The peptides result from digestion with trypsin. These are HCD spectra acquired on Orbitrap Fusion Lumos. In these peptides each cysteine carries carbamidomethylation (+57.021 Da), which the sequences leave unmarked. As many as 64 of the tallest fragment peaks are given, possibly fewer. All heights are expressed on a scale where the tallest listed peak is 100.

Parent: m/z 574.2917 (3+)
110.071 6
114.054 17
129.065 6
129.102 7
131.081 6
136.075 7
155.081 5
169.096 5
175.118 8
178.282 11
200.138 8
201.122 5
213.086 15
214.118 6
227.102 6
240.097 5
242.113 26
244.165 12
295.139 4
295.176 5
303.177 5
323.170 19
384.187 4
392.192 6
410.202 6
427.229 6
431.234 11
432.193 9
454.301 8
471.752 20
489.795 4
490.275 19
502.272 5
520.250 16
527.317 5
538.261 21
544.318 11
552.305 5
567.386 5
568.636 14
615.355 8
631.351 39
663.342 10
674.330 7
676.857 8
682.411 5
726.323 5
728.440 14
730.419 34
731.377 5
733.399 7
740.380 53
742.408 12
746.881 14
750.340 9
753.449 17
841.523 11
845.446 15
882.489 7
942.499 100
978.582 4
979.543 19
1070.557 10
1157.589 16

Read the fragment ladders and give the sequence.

The neutral mass calculated from the precursor m/z 574.2917 and charge 3+ is 1719.853 Da.

The y series goes from the C-terminus, and its starting value is water plus a proton (19.018):
y1 175.118: +156.100 = R
y2 303.177: +128.059 = Q
y3 431.234: +128.057 = Q
y4 544.318: +113.084 = L/I
y5 631.351: +87.033 = S
y6 730.419: +99.068 = V
y7 845.446: +115.027 = D
y8 942.499: +97.053 = P
y9 1070.557: +128.058 = Q
y10 1157.589: +87.032 = S
The gap from the last y ion to the whole peptide (MH+) is 563.27, which corresponds to residues left unassigned

Starting from a proton (1.007), the b series reads from the N-terminus:
b1 114.054: +113.047 = A with the terminal +42.01
b2 242.113: +128.059 = Q

The complement of y 1157.589 lies 322.17 from b 242.113: residues left unassigned

Reading, N- to C-terminus: [+42.0106]-AQ[gap 322.17]SQPDVSLQQR (unresolved stretches are given as masses). L stands for leucine or isoleucine, which have the same mass.

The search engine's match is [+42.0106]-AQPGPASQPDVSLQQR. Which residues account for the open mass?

322.17 Da is PGPA, whose residues add up to 322.164.
The peptide's calculated mass is 1719.854 Da.

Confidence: secure, 99%
What each peak is: 114.054 = b1, 155.081 = internal PG, 169.096 = internal PA, 175.118 = y1, 201.122 = internal SL, 213.086 = internal PD, 214.118 = a2, 242.113 = b2, 303.177 = y2, 323.170 = internal PGPA, 384.187 = internal PASQ, 410.202 = internal PGPAS, 431.234 = y3, 471.752 = y8^2, 538.261 = internal PGPASQ, 544.318 = y4, 631.351 = y5, 663.342 = y12^2, 730.419 = y6, 731.377 = y14-18^2, 740.380 = y14^2, 845.446 = y7, 942.499 = y8, 1070.557 = y9, 1157.589 = y10